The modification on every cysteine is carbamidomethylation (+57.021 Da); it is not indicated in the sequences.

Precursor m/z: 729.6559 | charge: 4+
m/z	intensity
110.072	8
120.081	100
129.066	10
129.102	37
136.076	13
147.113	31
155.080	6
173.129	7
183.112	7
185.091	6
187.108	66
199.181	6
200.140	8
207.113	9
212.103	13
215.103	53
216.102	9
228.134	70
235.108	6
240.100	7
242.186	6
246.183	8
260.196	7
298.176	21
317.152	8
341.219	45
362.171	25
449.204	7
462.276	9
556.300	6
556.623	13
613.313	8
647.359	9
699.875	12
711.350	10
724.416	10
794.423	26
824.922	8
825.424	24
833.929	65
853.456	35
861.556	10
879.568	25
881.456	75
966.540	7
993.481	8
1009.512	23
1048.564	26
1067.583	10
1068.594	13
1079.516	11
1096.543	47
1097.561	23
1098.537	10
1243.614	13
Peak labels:
m/z 147.11: y1
m/z 246.18: y2
m/z 724.42: y6
m/z 853.46: y7
m/z 966.54: y8
m/z 1067.58: y9
m/z 699.88: y12 2+
m/z 833.93: y15 2+
m/z 556.30: y15 3+
m/z 228.13: b2
m/z 341.22: b3
m/z 879.57: b8
m/z 129.10: y1-H2O
m/z 824.92: y15-H2O 2+
m/z 825.42: y15-NH3 2+
m/z 861.56: b8-H2O
m/z 200.14: a2
m/z 155.08: internal GP
m/z 185.09: internal PS
m/z 207.11: internal SF-CO
m/z 212.10: internal PN
m/z 235.11: internal SF
m/z 242.19: internal LK
m/z 298.18: internal PIS
m/z 110.07: imm H
m/z 120.08: imm F
m/z 1068.59: y9 iso1
Match: INLLKPISIEQPNGPSFTIENNHLVK
Confidence: 0.90
Other contenders: -
Elemental formula: C132H215N35O39 | Calculated mass: 2914.5916 Da | Mass error: +1.0 ppm | Cleavages seen: 11 of 25 | From protein: Amine oxidase (cuAO, A0A3Q7HSR4) | Order not fixed by the main ion series: I1-N2, L4-S8, I9-Q11, P12-G14, P15-F17, N21-L24

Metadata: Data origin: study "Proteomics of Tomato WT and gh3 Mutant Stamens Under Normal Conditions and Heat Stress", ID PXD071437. Species sampled: Solanum lycopersicum. Conditions of this sample: strain: Micro-Tom; material: stamens from 10 mm floral buds. The protease here was trypsin. Spectra from Q Exactive.